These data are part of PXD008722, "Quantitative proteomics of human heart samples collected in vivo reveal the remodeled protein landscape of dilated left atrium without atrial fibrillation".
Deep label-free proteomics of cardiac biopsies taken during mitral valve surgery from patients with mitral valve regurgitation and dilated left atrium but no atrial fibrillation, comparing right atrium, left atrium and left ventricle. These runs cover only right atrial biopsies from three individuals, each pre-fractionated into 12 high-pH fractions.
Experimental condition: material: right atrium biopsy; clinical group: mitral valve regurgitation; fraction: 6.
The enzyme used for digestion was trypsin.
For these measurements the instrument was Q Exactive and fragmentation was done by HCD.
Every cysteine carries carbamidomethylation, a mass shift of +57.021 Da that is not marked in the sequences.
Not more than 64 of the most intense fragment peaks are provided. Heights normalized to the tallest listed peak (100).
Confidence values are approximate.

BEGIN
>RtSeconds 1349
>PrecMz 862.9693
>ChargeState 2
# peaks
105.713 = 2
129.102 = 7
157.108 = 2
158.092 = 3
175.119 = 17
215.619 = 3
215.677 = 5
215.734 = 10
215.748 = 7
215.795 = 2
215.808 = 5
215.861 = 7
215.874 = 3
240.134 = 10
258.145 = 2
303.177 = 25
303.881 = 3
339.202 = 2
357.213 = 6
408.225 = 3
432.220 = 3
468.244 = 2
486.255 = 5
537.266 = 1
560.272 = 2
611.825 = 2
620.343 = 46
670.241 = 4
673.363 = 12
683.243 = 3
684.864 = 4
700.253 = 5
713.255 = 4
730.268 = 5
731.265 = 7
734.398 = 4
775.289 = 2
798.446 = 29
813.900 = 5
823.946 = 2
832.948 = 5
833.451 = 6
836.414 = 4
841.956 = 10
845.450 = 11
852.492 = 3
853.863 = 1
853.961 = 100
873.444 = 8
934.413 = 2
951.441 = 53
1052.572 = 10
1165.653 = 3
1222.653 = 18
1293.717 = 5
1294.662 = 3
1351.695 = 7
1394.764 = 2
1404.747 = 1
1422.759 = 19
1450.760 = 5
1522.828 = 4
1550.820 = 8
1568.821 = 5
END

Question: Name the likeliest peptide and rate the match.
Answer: Q(deam)KVEPLRAELQEGAR (0.99)

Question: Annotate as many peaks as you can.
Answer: {"157.108": "y1-H2O", "158.092": "y1-NH3", "175.119": "y1", "240.134": "b2-H2O", "258.145": "b2", "303.177": "y3", "339.202": "b3-H2O", "357.213": "b3", "432.220": "y4", "468.244": "b4-H2O", "486.255": "b4", "611.825": "y11-NH3²⁺", "620.343": "y11²⁺", "673.363": "y6", "684.864": "y12²⁺", "734.398": "y13²⁺", "798.446": "y14²⁺", "852.492": "b7", "853.961": "precursor-H2O²⁺", "873.444": "y8", "1052.572": "b9", "1165.653": "b10", "1222.653": "y11-NH3", "1293.717": "b11", "1351.695": "y12-NH3", "1394.764": "a12", "1404.747": "b12-H2O", "1422.759": "b12", "1450.760": "y13-NH3", "1522.828": "a14", "1550.820": "b14"}

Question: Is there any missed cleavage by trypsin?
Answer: Yes, 2; the enzyme did not cut after K2 and R7.